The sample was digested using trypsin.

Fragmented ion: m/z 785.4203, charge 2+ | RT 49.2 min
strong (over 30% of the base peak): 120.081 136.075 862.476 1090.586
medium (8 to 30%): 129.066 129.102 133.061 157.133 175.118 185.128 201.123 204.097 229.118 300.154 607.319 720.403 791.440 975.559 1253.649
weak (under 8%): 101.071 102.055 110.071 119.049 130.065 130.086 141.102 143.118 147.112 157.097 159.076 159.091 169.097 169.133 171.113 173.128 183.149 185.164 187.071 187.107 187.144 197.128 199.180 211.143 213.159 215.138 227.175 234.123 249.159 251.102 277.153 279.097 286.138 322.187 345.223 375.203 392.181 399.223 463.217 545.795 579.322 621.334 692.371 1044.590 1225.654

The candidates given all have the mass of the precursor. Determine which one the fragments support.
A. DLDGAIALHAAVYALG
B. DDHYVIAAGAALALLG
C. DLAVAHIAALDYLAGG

C, which is DLAVAHIAALDYLAGG. Matched b and y ions stand at 1 for A, 0 for B and 13 for C.

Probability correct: 99%
Annotated peaks:
133.061  y2
204.097  y3
229.118  b2
300.154  b3
399.223  b4
607.319  b6
720.403  b7
791.440  b8
862.476  b9
975.559  b10
1090.586  b11
545.795  b11^2
1253.649  b12
201.123  a2
579.322  a6
1225.654  a12
101.071  int AG-28
129.066  int AG
143.118  int AV-28
157.133  int LA-28
171.113  int AV
185.128  int LA
249.159  int YL-28
251.102  int DY-28
277.153  int YL
279.097  int DY
322.187  int AHI
392.181  int LDY
463.217  int ALDY
110.071  imm. H
136.075  imm. Y